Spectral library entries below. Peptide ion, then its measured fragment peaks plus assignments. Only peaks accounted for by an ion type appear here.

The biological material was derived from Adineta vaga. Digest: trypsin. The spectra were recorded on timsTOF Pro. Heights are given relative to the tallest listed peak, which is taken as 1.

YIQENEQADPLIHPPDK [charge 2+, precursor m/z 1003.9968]
405.2174(0.19) b3
456.2470(0.73) y4
534.2587(0.50) b4
593.3073(0.62) y5
615.8294(0.09) y11^2
648.2933(0.11) b5
680.3450(0.09) y12^2
777.3404(0.38) b6
865.9185(0.63) y15^2
916.5250(1.00) y8
930.9302(0.12) b16^2
1091.4637(0.30) b9
1102.5897(0.09) y10
1551.7412(0.11) b13
Assignment confidence: 99%

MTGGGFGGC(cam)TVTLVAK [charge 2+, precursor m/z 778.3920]
218.1535(0.07) y2
272.1083(0.07) b3-H2O
404.1616(0.10) b5
430.3033(0.18) y4
523.2359(0.22) a6
531.3513(0.36) y5
551.2291(0.14) b6
576.8063(0.11) y11^2
590.2392(0.10) b7-H2O
630.4206(0.13) y6
633.8317(0.08) y13^2
662.3394(0.29) y14^2
703.8575(0.08) y15-H2O^2
712.8646(0.34) y15^2
731.4637(0.22) y7
769.3718(0.30) precursor-H2O^2
891.5015(0.19) y8
926.3519(0.09) b10
948.5189(0.34) y9
1005.5427(1.00) y10
1152.6045(0.14) y11
1209.6205(0.10) y12
1323.6625(0.12) y14
Assignment confidence: 90%